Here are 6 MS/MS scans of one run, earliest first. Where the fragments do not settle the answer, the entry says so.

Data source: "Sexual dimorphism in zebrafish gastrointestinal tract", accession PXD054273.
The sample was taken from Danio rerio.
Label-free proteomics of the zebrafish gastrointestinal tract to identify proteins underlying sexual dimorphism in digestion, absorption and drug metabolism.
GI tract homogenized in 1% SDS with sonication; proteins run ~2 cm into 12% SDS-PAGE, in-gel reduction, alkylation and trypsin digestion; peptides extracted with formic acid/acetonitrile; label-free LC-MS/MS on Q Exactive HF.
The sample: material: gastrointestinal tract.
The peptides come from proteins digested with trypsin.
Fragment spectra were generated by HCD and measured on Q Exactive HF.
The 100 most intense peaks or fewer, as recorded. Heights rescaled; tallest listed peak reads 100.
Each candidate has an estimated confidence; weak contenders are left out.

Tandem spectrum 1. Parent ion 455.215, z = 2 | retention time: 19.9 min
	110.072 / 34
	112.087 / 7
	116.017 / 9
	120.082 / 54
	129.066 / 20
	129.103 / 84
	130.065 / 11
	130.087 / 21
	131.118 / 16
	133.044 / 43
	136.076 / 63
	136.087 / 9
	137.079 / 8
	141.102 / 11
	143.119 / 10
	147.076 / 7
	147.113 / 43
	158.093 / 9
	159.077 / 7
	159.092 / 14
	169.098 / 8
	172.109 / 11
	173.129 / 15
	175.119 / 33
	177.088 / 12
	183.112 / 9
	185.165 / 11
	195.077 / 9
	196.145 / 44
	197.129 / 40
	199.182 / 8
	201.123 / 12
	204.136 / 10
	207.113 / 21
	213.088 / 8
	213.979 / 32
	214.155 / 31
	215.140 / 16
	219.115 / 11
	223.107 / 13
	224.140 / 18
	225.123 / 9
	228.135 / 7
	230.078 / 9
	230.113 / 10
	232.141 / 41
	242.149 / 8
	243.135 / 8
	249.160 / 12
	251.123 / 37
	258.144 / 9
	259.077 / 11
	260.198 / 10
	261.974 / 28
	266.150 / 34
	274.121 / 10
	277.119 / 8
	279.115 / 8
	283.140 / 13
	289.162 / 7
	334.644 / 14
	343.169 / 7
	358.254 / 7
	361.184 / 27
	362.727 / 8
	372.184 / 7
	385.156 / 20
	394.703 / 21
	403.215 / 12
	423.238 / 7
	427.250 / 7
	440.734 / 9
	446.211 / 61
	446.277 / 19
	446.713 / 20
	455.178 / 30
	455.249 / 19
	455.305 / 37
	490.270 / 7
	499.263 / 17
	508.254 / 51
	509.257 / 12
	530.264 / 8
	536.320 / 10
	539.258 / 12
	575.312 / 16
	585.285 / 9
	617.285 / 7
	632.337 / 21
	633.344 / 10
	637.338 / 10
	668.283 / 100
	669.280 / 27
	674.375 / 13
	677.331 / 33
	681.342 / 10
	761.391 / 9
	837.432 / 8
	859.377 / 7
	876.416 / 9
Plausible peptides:
  QIC(+57.02)FEGR - 0.99
Formula: C38H60N12O12S | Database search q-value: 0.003 | Cleavage: one end was not made by the enzyme
Annotated peaks: [(112.087, "imm R-NH3"), (120.082, "imm F"), (133.044, "imm C(cam)"), (158.093, "y(1)-NH3"), (175.119, "y(1)"), (214.155, "a(2)"), (224.140, "b(2)-H2O"), (225.123, "b(2)-NH3"), (232.141, "y(2)"), (242.149, "b(2)"), (334.644, "y(5)^2"), (343.169, "y(3)-H2O"), (361.184, "y(3)"), (385.156, "b(3)-NH3"), (446.211, "parent-H2O^2"), (446.713, "parent-H2O^2 M+1"), (508.254, "y(4)"), (509.257, "y(4) M+1"), (668.283, "y(5)")]

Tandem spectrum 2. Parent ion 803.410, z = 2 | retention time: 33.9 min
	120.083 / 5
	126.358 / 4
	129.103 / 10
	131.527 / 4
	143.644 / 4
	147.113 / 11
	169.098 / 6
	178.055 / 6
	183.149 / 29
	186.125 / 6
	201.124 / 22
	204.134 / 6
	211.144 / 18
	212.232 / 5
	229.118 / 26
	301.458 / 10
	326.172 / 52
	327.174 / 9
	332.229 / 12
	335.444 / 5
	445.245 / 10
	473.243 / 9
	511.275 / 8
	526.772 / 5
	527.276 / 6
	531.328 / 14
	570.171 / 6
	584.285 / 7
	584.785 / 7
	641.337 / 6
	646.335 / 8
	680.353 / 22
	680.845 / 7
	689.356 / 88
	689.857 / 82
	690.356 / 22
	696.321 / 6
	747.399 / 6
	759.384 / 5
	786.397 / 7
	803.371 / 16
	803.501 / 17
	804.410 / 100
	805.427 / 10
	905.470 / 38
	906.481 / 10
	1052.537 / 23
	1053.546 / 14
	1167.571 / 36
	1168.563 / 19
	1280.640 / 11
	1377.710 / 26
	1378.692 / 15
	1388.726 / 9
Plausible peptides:
  VEPLDFTGTDAQK(+57.02)K - 0.70
Annotated peaks: [(120.083, "imm F"), (129.103, "y(1)-H2O"), (147.113, "y(1)"), (183.149, "int(PL-CO)"), (201.124, "a(2)"), (211.144, "int(PL)"), (229.118, "b(2)"), (326.172, "b(3)"), (327.174, "b(3) M+1"), (332.229, "y(2)"), (473.243, "int(PLDF)"), (526.772, "y(9)^2"), (527.276, "y(9)^2 M+1"), (531.328, "y(4)"), (584.285, "y(10)^2"), (584.785, "y(10)^2 M+1"), (680.353, "y(12)-H2O^2"), (680.845, "y(12)-NH3^2"), (689.356, "y(12)^2"), (689.857, "y(12)^2 M+1"), (690.356, "y(12)^2 M+2"), (747.399, "y(6)"), (905.470, "y(8)"), (1052.537, "y(9)"), (1053.546, "y(9) M+1"), (1167.571, "y(10)"), (1280.640, "y(11)"), (1377.710, "y(12)")]

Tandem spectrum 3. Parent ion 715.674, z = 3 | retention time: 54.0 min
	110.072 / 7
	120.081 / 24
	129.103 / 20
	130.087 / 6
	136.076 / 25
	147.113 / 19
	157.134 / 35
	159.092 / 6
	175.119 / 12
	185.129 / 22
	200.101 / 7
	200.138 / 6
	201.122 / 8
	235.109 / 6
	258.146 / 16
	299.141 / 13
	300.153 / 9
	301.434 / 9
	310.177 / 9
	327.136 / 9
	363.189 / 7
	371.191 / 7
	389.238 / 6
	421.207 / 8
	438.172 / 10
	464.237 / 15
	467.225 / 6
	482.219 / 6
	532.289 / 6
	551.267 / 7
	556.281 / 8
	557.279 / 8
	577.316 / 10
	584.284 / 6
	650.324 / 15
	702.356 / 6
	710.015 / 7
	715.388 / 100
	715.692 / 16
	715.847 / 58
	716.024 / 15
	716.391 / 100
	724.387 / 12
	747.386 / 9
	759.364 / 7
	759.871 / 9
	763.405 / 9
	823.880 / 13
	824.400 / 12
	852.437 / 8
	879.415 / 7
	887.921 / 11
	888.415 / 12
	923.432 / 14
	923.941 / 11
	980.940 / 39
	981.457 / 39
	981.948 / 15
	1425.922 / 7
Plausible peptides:
  ALDAQEDIERPC(+57.02)PPGWYK - 0.99
Formula: C95H141N25O30S | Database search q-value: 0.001 | Cleavage: one end was not made by the enzyme
Annotated peaks: [(129.103, "y(1)-H2O"), (130.087, "y(1)-NH3"), (136.076, "imm Y"), (147.113, "y(1)"), (157.134, "a(2)"), (159.092, "imm W"), (185.129, "b(2)"), (200.101, "int(AQ)"), (300.153, "b(3)"), (310.177, "y(2)"), (371.191, "b(4)"), (482.219, "b(5)-NH3"), (650.324, "y(5)"), (747.386, "y(6)"), (759.364, "y(12)^2"), (759.871, "y(12)^2 M+1"), (823.880, "y(13)^2"), (879.415, "y(14)-NH3^2"), (887.921, "y(14)^2"), (888.415, "y(14)^2 M+1"), (923.432, "y(15)^2"), (923.941, "y(15)^2 M+1"), (980.940, "y(16)^2")]

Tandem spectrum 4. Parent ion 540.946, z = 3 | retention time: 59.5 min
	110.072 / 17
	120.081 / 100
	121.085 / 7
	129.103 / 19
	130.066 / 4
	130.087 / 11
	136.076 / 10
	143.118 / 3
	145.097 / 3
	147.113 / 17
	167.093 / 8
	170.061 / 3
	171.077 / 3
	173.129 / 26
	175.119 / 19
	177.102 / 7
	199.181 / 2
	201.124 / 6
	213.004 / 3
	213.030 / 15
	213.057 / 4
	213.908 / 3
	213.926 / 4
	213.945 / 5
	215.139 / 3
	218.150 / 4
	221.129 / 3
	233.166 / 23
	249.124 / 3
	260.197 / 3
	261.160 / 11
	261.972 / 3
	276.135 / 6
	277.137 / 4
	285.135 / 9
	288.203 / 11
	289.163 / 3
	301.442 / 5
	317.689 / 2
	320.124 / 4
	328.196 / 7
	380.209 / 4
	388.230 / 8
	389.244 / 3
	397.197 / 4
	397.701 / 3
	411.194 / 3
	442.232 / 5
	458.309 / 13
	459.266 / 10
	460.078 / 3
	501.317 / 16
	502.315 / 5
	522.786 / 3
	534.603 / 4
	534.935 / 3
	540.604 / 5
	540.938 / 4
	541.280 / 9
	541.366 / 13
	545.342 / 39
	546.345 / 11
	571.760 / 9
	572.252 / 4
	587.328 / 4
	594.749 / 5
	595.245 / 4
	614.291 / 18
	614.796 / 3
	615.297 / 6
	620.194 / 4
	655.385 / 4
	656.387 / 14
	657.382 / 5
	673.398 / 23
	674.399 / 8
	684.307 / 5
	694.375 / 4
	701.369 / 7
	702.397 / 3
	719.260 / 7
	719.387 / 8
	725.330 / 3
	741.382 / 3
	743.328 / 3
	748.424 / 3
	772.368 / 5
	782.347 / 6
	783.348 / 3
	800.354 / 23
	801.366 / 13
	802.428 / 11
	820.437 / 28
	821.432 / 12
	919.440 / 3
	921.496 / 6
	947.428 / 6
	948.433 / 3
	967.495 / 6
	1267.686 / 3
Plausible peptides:
  HFLTDEGFQSGIIR selected as M+1 - 0.99
Formula: C73H110N20O22 | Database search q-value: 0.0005
Annotated peaks: [(110.072, "imm H"), (120.081, "imm F"), (121.085, "imm F M+1"), (175.119, "y(1)"), (215.139, "int(LT)"), (233.166, "int(FL-CO)"), (261.160, "int(FL)"), (276.135, "int(FQ)"), (285.135, "b(2)"), (288.203, "y(2)"), (328.196, "y(6)-H2O^2"), (380.209, "b(3)-H2O"), (458.309, "y(4)"), (534.603, "parent-H2O^3"), (534.935, "parent-H2O^3 M+1"), (545.342, "y(5)"), (546.345, "y(5) M+1"), (614.291, "b(5)"), (615.297, "b(5) M+1"), (655.385, "y(6)-H2O"), (656.387, "y(6)-H2O M+1"), (673.398, "y(6)"), (674.399, "y(6) M+1"), (725.330, "b(6)-H2O"), (743.328, "b(6)"), (782.347, "b(7)-H2O"), (783.348, "b(7)-H2O M+1"), (800.354, "b(7)"), (947.428, "b(8)"), (948.433, "b(8) M+1")]

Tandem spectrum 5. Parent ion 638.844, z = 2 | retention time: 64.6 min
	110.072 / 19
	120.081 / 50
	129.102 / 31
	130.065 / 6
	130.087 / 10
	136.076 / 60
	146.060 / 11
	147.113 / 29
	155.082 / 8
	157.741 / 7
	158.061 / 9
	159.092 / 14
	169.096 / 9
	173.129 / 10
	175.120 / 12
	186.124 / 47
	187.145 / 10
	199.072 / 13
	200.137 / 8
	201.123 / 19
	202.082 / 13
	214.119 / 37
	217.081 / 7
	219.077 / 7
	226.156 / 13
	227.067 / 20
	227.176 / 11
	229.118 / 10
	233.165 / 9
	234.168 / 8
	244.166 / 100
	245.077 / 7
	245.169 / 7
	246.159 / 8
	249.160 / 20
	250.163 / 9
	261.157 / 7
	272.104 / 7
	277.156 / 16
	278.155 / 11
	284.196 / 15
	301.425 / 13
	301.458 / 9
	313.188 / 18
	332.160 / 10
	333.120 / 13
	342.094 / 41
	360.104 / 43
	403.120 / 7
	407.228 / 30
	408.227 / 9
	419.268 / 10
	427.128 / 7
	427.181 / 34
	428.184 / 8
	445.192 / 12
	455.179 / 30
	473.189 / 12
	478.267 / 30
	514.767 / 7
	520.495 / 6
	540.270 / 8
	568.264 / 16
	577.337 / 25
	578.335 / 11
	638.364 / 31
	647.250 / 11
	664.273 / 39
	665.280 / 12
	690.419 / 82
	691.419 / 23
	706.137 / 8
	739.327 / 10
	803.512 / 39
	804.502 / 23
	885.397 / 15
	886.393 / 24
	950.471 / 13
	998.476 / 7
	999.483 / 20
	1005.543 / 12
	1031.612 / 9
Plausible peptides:
  EDDLILVAYPK selected as M+1 - 0.99
Formula: C59H94N12O19 | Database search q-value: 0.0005
Annotated peaks: [(129.102, "y(1)-H2O"), (130.087, "y(1)-NH3"), (136.076, "imm Y"), (147.113, "y(1)"), (201.123, "int(DL-CO)"), (217.081, "a(2)"), (226.156, "y(2)-H2O"), (227.067, "b(2)-H2O"), (227.176, "int(LI)"), (229.118, "int(DL)"), (244.166, "y(2)"), (245.077, "b(2)"), (245.169, "y(2) M+1"), (284.196, "int(LVA)"), (332.160, "int(AYP)"), (342.094, "b(3)-H2O"), (360.104, "b(3)"), (407.228, "y(3)"), (445.192, "a(4)"), (455.179, "b(4)-H2O"), (473.189, "b(4)"), (478.267, "y(4)"), (568.264, "b(5)-H2O"), (577.337, "y(5)"), (578.335, "y(5) M+1"), (690.419, "y(6)"), (691.419, "y(6) M+1"), (803.512, "y(7)"), (1031.612, "y(9)")]

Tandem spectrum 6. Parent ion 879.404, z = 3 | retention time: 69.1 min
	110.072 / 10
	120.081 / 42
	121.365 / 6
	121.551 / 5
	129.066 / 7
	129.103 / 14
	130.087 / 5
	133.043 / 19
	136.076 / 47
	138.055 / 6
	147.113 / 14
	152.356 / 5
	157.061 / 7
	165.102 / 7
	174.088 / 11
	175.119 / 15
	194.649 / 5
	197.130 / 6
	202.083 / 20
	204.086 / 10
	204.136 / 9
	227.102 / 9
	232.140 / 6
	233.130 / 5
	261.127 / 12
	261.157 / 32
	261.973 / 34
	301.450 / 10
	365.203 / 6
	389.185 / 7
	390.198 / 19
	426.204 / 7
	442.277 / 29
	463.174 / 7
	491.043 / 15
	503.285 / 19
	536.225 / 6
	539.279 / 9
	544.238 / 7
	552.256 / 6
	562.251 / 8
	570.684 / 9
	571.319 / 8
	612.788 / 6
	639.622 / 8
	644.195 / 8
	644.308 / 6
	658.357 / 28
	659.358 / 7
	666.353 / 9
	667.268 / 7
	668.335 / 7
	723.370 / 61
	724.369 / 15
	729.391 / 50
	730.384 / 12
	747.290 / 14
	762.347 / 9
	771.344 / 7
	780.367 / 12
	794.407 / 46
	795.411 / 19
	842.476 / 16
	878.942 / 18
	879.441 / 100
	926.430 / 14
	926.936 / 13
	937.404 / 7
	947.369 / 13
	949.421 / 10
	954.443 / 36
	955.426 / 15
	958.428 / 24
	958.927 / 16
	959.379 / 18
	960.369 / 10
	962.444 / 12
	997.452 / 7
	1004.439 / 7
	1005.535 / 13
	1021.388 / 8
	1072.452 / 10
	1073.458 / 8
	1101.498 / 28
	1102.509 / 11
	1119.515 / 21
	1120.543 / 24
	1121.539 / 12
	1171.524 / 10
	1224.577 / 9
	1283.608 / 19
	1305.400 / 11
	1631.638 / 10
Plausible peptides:
  LM(+15.99)DSVNGGSSPYQYDYIASEPLGR selected as M+1 - 0.80
  LM(+15.99)DSVN(+0.98)GGSSPYQYDYIASEPLGR - 0.15
A deamidated peptide is hard to tell from a heavier isotope of the unmodified one.
Annotated peaks (best match): [(136.076, "imm Y"), (175.119, "y(1)"), (197.130, "b(2)-CH4SO"), (202.083, "int(GGS)"), (232.140, "y(2)"), (233.130, "a(2)"), (261.127, "b(2)"), (365.203, "y(7)^2"), (389.185, "int(PYQ)"), (442.277, "y(4)"), (544.238, "b(5)-H2O"), (562.251, "b(5)"), (571.319, "y(5)"), (658.357, "y(6)"), (659.358, "y(6) M+1"), (667.268, "int(PYQYD)"), (729.391, "y(7)"), (842.476, "y(8)"), (947.369, "b(10)-NH3"), (997.452, "b(11)-CH4SO"), (1005.535, "y(9)"), (1120.543, "y(10)"), (1121.539, "y(10) M+1"), (1283.608, "y(11)")]